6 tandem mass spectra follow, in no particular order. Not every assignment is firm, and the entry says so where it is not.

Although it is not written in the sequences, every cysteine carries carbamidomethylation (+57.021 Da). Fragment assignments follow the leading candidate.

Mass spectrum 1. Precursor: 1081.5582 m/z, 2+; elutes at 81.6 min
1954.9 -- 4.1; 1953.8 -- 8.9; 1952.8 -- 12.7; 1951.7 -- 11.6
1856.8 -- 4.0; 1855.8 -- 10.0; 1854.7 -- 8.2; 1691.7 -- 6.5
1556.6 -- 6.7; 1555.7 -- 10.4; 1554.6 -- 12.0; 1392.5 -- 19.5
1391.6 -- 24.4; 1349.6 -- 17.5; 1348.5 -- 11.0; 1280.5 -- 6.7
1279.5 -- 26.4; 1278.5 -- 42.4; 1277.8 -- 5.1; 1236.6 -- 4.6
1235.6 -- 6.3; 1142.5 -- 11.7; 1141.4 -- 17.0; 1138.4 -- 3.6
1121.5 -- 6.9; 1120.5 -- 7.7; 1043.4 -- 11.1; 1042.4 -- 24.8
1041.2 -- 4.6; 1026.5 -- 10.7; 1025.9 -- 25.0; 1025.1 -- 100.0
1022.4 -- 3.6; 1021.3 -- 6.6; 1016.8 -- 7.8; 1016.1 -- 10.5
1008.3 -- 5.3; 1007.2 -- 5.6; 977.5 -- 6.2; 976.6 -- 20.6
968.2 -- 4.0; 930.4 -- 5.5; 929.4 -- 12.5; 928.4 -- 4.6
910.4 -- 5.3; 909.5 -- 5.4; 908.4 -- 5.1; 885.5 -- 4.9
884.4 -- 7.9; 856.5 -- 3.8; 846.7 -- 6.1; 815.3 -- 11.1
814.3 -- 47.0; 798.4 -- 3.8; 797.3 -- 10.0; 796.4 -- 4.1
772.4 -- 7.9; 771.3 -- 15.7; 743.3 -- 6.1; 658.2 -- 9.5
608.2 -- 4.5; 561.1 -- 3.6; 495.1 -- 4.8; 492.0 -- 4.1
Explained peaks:
814.3,y_7
929.4,y_8
1042.4,y_9
1141.4,y_10
1278.5,y_11
1391.6,y_12
1554.6,y_13
1691.7,y_14
1854.7,y_15
1951.7,y_16
976.6,y_16++
1025.1,y_17++
608.2,b_5
771.3,b_6
884.4,b_7
1021.3,b_8
1120.5,b_9
1348.5,b_11
797.3,y_7-NH3
743.3,a_6
856.5,a_7
772.4,b_6 iso1
798.4,y_7-NH3 iso1
815.3,y_7 iso1
885.5,b_7 iso1
930.4,y_8 iso1
1022.4,b_8 iso1
1043.4,y_9 iso1
1121.5,b_9 iso1
1142.5,y_10 iso1
1279.5,y_11 iso1
1392.5,y_12 iso1
1555.7,y_13 iso1
1855.8,y_15 iso1
1952.8,y_16 iso1
First choice: IPPYHYIHVLDQNSNVSR[Label:13C(6)15N(4)] [0.99]
Bonds covered: 11 of 17 | Neutral mass: 2161.102 Da

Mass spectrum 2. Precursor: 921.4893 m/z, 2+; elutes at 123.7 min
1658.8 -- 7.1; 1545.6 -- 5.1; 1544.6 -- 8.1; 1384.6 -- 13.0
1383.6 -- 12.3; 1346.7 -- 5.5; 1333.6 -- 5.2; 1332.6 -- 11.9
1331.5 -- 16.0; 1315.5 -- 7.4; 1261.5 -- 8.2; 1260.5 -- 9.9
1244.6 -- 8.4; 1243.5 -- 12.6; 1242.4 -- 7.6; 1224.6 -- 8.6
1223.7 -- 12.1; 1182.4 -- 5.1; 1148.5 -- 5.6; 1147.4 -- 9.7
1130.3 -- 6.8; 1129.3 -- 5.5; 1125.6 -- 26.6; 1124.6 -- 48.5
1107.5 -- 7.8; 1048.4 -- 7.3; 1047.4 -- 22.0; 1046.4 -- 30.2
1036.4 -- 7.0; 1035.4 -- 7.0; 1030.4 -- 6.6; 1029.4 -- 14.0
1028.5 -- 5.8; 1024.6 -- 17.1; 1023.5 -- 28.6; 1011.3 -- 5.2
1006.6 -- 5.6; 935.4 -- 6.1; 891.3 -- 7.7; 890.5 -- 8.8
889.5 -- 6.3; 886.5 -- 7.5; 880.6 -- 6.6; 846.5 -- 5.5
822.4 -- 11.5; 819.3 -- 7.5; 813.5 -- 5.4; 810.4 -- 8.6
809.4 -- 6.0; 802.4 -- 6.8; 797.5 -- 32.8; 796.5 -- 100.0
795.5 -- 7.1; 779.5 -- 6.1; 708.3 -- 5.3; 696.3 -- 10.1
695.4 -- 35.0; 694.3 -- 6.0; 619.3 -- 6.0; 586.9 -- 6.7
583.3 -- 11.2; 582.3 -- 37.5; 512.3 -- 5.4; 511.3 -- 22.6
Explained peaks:
511.3,y_4
582.3,y_5
695.4,y_6
796.5,y_7
1023.5,y_9
1124.6,y_10
1223.7,y_11
1383.6,y_12
813.5,y_14++
819.3,b_7
1046.4,b_9
1147.4,b_10
1260.5,b_11
1331.5,b_12
1544.6,b_14
1107.5,y_10-NH3
1029.4,b_9-NH3
1242.4,b_11-H2O
1243.5,b_11-NH3
583.3,y_5 iso1
696.3,y_6 iso1
797.5,y_7 iso1
1024.6,y_9 iso1
1030.4,b_9-NH3 iso1
1047.4,b_9 iso1
1125.6,y_10 iso1
1148.5,b_10 iso1
1224.6,y_11 iso1
1244.6,b_11-NH3 iso1
1261.5,b_11 iso1
1332.6,b_12 iso1
1384.6,y_12 iso1
1545.6,b_14 iso1
First choice: SELECVTNITLANVIR[Label:13C(6)15N(4)] [0.99]
Bonds covered: 10 of 15 | Neutral mass: 1840.964 Da

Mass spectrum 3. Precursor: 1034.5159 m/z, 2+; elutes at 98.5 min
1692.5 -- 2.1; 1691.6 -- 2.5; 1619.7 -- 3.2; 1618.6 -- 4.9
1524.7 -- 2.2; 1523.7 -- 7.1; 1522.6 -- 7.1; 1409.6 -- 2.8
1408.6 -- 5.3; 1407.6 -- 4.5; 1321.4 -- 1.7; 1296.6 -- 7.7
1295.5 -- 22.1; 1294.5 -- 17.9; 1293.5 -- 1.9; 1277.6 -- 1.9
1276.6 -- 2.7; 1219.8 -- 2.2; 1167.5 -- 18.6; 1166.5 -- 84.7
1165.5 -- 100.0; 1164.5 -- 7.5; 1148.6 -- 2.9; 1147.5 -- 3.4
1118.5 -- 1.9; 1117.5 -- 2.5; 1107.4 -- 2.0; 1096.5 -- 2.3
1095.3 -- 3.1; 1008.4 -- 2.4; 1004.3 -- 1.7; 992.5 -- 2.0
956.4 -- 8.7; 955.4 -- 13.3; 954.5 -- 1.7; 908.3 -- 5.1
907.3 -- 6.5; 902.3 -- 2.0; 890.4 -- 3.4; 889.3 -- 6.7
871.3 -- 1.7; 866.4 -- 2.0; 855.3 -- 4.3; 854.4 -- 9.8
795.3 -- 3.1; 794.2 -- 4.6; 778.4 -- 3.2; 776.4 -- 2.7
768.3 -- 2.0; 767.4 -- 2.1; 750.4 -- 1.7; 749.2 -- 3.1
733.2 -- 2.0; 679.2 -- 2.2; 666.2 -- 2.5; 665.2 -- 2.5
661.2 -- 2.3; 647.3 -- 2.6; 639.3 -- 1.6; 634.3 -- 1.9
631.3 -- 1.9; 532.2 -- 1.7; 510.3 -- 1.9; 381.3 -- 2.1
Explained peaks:
665.2,b_6
778.4,b_7
907.3,b_8
1117.5,b_10
1691.6,b_15
532.2,b_5-H2O
647.3,b_6-H2O
889.3,b_8-H2O
890.4,b_8-H2O iso1
1118.5,b_10 iso1
1692.5,b_15 iso1
First choice: YIDSADLEPITSQEEPVR[Label:13C(6)] [0.70]
Neutral mass: 2067.017 Da

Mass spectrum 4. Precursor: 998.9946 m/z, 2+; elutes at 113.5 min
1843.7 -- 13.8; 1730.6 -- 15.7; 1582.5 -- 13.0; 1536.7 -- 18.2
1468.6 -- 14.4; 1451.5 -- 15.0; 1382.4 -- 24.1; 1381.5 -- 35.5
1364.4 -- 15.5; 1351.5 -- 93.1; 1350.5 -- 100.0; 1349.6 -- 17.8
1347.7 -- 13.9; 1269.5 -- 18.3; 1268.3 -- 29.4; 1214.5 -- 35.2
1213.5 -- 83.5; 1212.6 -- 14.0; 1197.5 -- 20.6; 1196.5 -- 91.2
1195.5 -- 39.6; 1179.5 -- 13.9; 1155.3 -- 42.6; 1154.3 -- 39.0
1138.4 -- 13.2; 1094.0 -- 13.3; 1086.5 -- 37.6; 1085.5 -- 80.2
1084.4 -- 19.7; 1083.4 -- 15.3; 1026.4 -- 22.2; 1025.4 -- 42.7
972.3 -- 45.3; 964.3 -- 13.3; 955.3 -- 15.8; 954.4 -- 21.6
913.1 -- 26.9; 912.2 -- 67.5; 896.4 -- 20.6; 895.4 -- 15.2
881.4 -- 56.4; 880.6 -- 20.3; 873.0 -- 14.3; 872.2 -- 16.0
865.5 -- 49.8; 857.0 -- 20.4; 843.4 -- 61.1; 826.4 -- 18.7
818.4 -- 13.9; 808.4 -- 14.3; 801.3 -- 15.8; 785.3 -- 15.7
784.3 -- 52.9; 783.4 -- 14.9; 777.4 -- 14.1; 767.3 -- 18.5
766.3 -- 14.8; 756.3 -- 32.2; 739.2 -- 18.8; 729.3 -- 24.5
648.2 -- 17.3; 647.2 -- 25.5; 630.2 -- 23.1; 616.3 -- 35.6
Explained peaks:
616.3,y_5
729.3,y_6
843.4,y_7
972.3,y_8
1085.5,y_9
1213.5,y_10
1350.5,y_11
1536.7,y_12
647.2,b_5
784.3,b_6
912.2,b_7
1025.4,b_8
1154.3,b_9
1268.3,b_10
1381.5,b_11
1468.6,b_12
1582.5,b_13
865.5,b_14++
954.4,y_8-H2O
1196.5,y_10-NH3
630.2,b_5-NH3
766.3,b_6-H2O
767.3,b_6-NH3
895.4,b_7-NH3
1364.4,b_11-NH3
1451.5,b_12-NH3
785.3,b_6 iso1
913.1,b_7 iso1
955.3,y_8-H2O iso1
1026.4,b_8 iso1
1086.5,y_9 iso1
1197.5,y_10-NH3 iso1
1214.5,y_10 iso1
1269.5,b_10 iso1
1351.5,y_11 iso1
1382.4,b_11 iso1
First choice: SMQNWHQLENLSNFIK[Label:13C(6)15N(2)] [0.99]
Bonds covered: 11 of 15 | Neutral mass: 1995.975 Da

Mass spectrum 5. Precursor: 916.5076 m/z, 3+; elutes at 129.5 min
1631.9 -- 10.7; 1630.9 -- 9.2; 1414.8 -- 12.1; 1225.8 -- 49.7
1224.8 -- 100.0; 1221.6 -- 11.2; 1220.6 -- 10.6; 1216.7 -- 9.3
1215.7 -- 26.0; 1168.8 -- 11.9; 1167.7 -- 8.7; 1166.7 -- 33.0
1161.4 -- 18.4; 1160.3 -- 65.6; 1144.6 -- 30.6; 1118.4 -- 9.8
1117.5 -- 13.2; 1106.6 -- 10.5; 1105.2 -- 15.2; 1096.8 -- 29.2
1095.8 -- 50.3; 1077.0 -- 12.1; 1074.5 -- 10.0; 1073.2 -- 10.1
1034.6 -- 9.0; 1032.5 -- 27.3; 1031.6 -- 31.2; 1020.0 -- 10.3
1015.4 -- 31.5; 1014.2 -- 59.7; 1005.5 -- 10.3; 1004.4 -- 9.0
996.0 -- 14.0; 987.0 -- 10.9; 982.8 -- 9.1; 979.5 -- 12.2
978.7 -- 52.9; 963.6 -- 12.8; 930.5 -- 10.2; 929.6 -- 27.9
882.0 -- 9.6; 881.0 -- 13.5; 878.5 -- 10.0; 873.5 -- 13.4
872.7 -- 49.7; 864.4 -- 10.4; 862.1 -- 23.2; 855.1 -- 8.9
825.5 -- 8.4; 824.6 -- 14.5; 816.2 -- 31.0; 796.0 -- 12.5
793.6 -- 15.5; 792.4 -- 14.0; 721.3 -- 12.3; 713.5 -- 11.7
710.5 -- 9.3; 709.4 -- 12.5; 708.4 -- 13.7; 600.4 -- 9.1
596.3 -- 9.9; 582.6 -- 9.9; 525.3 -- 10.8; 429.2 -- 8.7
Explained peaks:
525.3,y_5
596.3,y_6
824.6,y_8
1031.6,y_10
1144.6,y_11
1215.7,y_12
1414.8,y_14
708.4,y_14++
1630.9,y_16
816.2,y_16++
872.7,y_17++
978.7,y_19++
1014.2,y_20++
1095.8,y_21++
1160.3,y_22++
1224.8,y_23++
429.2,b_3
721.3,b_5
792.4,b_6
1004.4,b_8
1117.5,b_9
1020.0,b_18++
1077.0,b_19++
878.5,y_9-NH3
793.6,b_14-H2O++
825.5,y_8 iso1
1118.4,b_9 iso1
1216.7,y_12 iso1
1631.9,y_16 iso1
First choice: YK[Label:13C(6)15N(2)]EEYAVLISEAQAIK[Label:13C(6)15N(2)]ADLAAVEAK[Label:13C(6)15N(2)] [0.99]
Bonds covered: 15 of 24 | Neutral mass: 2746.501 Da

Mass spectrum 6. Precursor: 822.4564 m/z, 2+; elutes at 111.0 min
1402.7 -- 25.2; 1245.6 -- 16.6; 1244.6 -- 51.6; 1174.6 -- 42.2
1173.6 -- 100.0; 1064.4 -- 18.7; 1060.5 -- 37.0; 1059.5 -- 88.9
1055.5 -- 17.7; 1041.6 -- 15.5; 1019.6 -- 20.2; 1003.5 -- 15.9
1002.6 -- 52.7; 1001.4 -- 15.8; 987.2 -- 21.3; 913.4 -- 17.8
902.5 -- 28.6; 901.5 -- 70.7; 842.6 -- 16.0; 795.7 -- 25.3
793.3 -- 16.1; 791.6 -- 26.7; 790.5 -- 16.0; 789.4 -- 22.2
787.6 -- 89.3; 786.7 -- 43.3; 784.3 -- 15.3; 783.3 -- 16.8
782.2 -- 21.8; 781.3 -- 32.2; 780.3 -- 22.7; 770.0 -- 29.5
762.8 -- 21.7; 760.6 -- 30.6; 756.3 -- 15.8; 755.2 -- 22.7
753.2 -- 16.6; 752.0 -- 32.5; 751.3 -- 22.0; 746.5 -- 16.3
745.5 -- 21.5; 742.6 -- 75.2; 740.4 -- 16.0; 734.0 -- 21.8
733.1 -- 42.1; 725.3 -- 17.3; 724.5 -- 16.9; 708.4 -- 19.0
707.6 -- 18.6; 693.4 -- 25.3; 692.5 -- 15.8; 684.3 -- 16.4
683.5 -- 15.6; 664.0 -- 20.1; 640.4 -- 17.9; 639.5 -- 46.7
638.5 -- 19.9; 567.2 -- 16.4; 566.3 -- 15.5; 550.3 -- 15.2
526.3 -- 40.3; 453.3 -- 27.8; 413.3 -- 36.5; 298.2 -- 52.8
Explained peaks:
298.2,y_2
413.3,y_3
526.3,y_4
639.5,y_5
901.5,y_7
1002.6,y_8
1059.5,y_9
1173.6,y_10
1244.6,y_11
1402.7,y_13
751.3,y_14++
453.3,b_6-H2O
567.2,b_7-H2O
725.3,b_9-H2O
640.4,y_5 iso1
902.5,y_7 iso1
1003.5,y_8 iso1
1060.5,y_9 iso1
1174.6,y_10 iso1
1245.6,y_11 iso1
First choice: AAVGTANGTVYLLDLR[Label:13C(6)15N(4)] [0.99]
Bonds covered: 11 of 15 | Neutral mass: 1642.898 Da

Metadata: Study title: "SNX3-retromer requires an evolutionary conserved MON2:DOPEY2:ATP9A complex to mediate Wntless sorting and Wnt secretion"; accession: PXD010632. The origin of the sample is Homo sapiens. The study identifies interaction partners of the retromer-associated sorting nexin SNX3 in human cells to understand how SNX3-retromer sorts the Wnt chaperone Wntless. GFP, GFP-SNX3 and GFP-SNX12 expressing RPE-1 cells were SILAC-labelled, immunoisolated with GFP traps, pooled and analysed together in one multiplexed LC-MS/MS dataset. Sample details: strain: RPE-1; material: cell lysate; extract: GFP nanotrap immunoprecipitation; silac channels: GFP (light), GFP-SNX3 (medium), GFP-SNX12 (heavy). The peptides come from proteins digested with trypsin. Measured on LTQ Orbitrap Velos (CID). Fragment m/z values are accurate only to about 0.5.